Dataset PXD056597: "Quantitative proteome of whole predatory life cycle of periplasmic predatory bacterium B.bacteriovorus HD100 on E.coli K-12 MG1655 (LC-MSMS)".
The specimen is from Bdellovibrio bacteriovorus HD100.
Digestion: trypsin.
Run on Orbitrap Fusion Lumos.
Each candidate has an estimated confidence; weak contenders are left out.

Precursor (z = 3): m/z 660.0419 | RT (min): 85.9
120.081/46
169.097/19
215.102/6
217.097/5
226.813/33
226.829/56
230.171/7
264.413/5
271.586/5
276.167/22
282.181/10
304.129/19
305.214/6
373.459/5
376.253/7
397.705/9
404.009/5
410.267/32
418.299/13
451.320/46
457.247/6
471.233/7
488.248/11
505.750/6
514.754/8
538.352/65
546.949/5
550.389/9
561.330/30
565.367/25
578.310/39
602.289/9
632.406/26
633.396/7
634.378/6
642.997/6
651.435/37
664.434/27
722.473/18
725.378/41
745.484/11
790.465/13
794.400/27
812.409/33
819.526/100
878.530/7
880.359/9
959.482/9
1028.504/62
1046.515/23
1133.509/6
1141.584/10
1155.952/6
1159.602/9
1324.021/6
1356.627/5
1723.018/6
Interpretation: [+304.2071]-GSEFSFSIPALSK[+304.2071] (confidence 99%)
Mods: a TMTpro tag on the N-terminus and a TMTpro tag on K13
Formula: C79[13C]14H146N16[15N]4O26
Monoisotopic mass: 1977.1068 Da
Mass error: -1.5 ppm
Explained intensity: 58%
Backbone bonds with an ion: 10 of 12
Protein: histidine kinase (Bd2843, Q6MJD6)
Residues: 395-407
Observed mass: 1977.104 Da
Residues the ladder does not order: G1-E3
Peak assignments:
y(1)	451.320
y(2)	538.352
y(3)	651.435
y(4)	722.473
y(5)	819.526
y(5)(2+)	410.267
b(3)	578.310
b(4)	725.378
b(5)	812.409
b(6)	959.482
b(7)	1046.515
b(8)	1159.602
b(5)-H2O	794.400
b(7)-H2O	1028.504
b(8)-H2O	1141.584
int. PA	169.097
int. IPA	282.181
imm F	120.081
intact tag	305.214